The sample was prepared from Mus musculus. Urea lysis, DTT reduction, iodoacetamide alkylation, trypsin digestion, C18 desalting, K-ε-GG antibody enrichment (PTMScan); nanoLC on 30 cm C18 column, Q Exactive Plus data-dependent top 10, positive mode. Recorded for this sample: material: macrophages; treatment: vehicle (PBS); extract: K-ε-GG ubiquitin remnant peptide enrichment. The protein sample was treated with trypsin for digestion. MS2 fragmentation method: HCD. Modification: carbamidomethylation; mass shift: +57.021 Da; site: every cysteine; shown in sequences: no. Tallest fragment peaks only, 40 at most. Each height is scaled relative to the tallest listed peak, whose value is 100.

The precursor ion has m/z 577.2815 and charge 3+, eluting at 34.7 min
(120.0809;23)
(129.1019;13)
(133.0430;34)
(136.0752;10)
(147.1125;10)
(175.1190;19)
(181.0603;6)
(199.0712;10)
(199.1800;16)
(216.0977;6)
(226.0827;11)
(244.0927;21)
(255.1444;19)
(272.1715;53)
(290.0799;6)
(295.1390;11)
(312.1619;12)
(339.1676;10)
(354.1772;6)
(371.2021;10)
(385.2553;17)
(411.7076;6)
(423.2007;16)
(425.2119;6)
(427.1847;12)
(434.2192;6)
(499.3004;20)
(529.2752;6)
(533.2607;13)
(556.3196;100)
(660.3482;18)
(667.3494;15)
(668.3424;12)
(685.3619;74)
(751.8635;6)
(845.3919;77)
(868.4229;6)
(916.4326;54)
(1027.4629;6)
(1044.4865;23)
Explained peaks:
mz,ion
133.0430,imm C(cam)
175.1190,y1
216.0977,a2
226.0827,b2-H2O
244.0927,b2
255.1444,y2-NH3
272.1715,y2
290.0799,int CE
339.1676,b3-H2O
371.2021,int K[GG]Q
385.2553,y3
423.2007,y7²⁺
427.1847,b4-NH3
434.2192,b7-H2O²⁺
499.3004,y4
529.2752,int SK[GG]QA
556.3196,y5
667.3494,y6-H2O
668.3424,b5-H2O
685.3619,y6
845.3919,y7
868.4229,b7-NH3
916.4326,y8
1027.4629,b8-H2O
1044.4865,y9
First choice: QDLSK[GG]QACEGNLPR (0.99)
Chemical formula: C69H116N24O26S
Monoisotopic mass: 1728.8213 Da
Backbone bonds with an ion: 10 of 13
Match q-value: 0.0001
Species: Mus musculus
Residues whose order the peaks leave open: Q1-D2, L3-K5